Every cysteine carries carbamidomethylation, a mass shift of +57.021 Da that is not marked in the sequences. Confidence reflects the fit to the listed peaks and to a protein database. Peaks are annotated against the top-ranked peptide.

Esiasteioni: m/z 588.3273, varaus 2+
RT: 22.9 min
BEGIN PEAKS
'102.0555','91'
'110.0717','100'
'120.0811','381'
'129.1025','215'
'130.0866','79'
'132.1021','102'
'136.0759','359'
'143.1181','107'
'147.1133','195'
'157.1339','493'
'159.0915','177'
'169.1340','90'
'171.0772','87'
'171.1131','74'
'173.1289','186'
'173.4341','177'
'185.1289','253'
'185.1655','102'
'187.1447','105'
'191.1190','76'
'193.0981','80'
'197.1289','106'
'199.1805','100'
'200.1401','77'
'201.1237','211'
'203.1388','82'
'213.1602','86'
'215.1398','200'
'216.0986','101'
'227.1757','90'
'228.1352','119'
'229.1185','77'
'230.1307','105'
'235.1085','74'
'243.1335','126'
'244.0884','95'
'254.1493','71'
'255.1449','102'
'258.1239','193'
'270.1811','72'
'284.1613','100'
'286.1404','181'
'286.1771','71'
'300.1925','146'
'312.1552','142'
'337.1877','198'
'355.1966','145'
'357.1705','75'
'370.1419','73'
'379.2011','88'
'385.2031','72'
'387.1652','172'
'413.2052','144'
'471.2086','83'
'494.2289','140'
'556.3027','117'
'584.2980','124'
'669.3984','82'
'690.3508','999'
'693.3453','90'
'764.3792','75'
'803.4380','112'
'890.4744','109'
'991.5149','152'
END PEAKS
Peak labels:
y6	690.35
a2	157.13
b2	185.13
y1-H2O	129.10
y1	147.11
y9	991.51
b4-H2O	355.20
internal-PVDT	413.21
internal-PVD	312.16
y4	494.23
y7	803.44
y8	890.47
y3	379.20
y1-NH3	130.09
b3	286.18
Best candidate: ALTSIPVDTMK (prob. 90%)
Calculated mass: 1174.6268 Da
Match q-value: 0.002
Observed mass: 1174.640 Da

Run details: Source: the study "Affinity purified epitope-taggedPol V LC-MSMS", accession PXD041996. Biological source: Arabidopsis thaliana. Experimental condition: strain: T87 cell line; material: cultured cells; genotype: stably expressing 3xFLAG-10xHis-NRPE1 and GFP; extract: anti-FLAG affinity purified Pol V complex; medium: JPL3 medium. The proteins underwent trypsin digestion. Fragmentation by HCD; spectra measured on Q Exactive.